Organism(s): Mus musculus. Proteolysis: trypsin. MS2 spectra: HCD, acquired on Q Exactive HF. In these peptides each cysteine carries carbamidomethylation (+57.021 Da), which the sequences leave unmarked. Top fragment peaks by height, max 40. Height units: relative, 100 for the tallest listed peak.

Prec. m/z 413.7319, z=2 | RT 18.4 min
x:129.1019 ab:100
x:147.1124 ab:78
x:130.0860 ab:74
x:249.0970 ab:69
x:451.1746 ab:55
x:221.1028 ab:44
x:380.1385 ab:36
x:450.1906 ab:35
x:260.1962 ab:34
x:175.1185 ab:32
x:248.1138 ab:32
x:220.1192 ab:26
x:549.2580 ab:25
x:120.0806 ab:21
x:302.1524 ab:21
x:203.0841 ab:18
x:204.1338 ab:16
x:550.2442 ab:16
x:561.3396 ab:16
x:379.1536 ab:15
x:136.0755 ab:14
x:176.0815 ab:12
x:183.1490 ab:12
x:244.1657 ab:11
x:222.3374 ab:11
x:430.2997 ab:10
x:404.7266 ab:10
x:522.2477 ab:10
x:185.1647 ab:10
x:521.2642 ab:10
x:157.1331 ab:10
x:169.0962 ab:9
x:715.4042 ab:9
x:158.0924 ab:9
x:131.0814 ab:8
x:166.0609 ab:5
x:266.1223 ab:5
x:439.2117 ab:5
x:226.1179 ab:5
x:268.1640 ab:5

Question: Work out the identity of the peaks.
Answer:
ion	m/z
y1 +K	147.1124
y2 +L	260.1962
y4 +AV	430.2997
y5 +M	561.3396
b2 +QH	266.1223
y1-H2O	129.1019
y1-NH3	130.0860
b2-H2O	248.1138
b2-NH3	249.0970
b3-H2O	379.1536
b3-NH3	380.1385
b4-H2O	450.1906
b4-NH3	451.1746
b5-H2O	549.2580
b5-NH3	550.2442
p-H2O²⁺	404.7266
int MA	203.0841
int MAV	302.1524
int HMAV	439.2117

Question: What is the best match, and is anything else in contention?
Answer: QHMAVLK (fairly high, 95%)

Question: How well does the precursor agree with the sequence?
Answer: The calculated m/z comes out at 413.7338, for an error of -4.6 ppm.